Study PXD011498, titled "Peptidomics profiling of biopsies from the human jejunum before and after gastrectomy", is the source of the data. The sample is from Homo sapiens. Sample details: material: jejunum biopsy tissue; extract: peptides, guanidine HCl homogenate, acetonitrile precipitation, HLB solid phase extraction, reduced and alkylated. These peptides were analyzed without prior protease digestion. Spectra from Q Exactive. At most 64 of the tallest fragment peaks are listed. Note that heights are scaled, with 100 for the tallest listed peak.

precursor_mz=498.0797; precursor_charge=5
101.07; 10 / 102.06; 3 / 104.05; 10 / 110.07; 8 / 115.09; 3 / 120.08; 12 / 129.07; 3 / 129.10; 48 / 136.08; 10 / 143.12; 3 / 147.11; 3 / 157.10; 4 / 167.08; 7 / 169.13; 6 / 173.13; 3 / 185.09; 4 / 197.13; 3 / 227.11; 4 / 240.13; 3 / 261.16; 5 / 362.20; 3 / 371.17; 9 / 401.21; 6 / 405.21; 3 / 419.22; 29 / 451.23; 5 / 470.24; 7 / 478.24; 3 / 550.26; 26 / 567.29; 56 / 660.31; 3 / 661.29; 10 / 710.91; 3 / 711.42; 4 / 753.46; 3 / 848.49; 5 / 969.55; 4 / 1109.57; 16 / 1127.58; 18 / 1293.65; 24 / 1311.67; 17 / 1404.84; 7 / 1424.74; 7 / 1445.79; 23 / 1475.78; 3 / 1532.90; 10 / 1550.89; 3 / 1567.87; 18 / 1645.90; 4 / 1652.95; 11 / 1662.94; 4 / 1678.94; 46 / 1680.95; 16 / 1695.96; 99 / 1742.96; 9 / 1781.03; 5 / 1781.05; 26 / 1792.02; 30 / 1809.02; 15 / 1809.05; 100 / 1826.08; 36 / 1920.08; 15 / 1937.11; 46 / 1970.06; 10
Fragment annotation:
imm. Q: 101.07
imm. E: 102.06
imm. M: 104.05
imm. F: 120.08
y1-H2O+: 129.10
y1+: 147.11
y2+: 261.16
y3+: 362.20
y4-H2O+: 401.21
b3+: 405.21
y4+: 419.22
y5+: 550.26
y6-H2O+: 660.31
y6-NH3+: 661.29
b15++: 848.49
b15-NH3+: 1678.94
b15+: 1695.96
a16+: 1781.05
b16-NH3+: 1792.02
b16+: 1809.05
b17-NH3+: 1920.08
b17+: 1937.11
Best candidate: KFEPGKLREGRNIIGLQMGTNK (fairly high)
PTMs: none
Elemental formula: C108H184N34O31S
Monoisotopic mass: 2485.3587 Da
Share of listed intensity explained: 57%
Cleavages seen: 8 of 21
Species: Homo sapiens
Neutral mass: 2485.362 Da
Order not fixed by the main ion series: K1-E3, P4-G15